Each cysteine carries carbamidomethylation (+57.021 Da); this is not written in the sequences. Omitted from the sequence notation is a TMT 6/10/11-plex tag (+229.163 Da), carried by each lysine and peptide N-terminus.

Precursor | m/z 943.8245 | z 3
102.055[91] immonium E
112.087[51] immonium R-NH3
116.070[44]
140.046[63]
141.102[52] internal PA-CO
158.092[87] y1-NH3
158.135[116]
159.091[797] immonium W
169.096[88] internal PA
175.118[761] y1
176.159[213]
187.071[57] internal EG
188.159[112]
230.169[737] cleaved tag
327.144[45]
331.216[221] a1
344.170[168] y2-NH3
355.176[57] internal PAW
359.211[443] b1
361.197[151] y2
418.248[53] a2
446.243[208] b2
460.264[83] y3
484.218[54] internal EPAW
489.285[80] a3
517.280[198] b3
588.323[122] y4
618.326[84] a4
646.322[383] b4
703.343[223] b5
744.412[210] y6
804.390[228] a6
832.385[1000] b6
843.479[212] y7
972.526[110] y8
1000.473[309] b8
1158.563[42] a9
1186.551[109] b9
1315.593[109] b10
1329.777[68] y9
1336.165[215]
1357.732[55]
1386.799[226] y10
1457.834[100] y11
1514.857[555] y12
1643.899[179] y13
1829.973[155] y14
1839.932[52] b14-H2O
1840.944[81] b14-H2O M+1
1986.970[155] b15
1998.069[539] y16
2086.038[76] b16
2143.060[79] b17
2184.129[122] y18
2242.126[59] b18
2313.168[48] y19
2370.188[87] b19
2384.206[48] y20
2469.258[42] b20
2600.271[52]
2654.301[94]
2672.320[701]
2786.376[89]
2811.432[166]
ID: ESAEGEPAWEGAGKEVGVQVWR
Probability correct: 0.99
Modified residues: only the fixed ones | Elemental formula: C120[13C]8H195N31[15N]2O39 | Calculated monoisotopic mass: 2828.4499 Da | Share of listed intensity explained: 84% | Bond coverage: 20 of 21 | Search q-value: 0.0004 | Order taken from the database: P7-A8

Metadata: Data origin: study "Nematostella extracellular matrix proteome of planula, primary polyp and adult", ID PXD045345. Sample: Nematostella vectensis. Experimental condition: material: decellularized mesoglea (extracellular matrix). For digestion, trypsin was used. Instrument = Q Exactive.